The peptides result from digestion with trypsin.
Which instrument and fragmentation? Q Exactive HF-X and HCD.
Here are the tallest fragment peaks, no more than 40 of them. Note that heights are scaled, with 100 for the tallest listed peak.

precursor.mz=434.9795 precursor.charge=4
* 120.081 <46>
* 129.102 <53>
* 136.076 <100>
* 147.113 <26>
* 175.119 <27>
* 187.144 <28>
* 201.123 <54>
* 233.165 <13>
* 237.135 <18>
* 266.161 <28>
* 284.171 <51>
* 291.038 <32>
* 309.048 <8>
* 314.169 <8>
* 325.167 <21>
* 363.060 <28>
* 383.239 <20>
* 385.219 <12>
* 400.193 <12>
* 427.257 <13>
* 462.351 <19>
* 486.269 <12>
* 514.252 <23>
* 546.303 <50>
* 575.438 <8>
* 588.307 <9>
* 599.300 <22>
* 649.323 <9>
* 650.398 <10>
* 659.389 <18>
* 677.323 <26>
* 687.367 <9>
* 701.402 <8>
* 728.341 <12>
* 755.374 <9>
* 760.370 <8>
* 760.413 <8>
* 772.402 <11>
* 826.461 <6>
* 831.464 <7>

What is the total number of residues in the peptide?
14 residues in total.

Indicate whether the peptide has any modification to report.
Nope.

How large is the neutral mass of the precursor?
Subtract 1.00728 from the m/z and multiply the result by 4: 1735.889 Da.

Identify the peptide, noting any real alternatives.
1) DLREYTQATIYVHK [high]

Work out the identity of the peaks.
y_1-H2O = 129.102, Y immonium = 136.076, y_1 = 147.113, a_2 = 201.123, int VH = 237.135, y_2-H2O = 266.161, y_2 = 284.171, y_3 = 383.239, b_3 = 385.219, y_4 = 546.303, y_5 = 659.389, b_5 = 677.323, y_7 = 831.464

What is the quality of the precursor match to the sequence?
Theoretical m/z = 434.9796, thus error = -0.3 ppm.

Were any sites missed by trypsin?
The chain stayed uncut after R3, which makes 1.

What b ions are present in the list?
b3 and b5.

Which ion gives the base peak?
m/z 136.076: Y immonium, the immonium ion of tyrosine.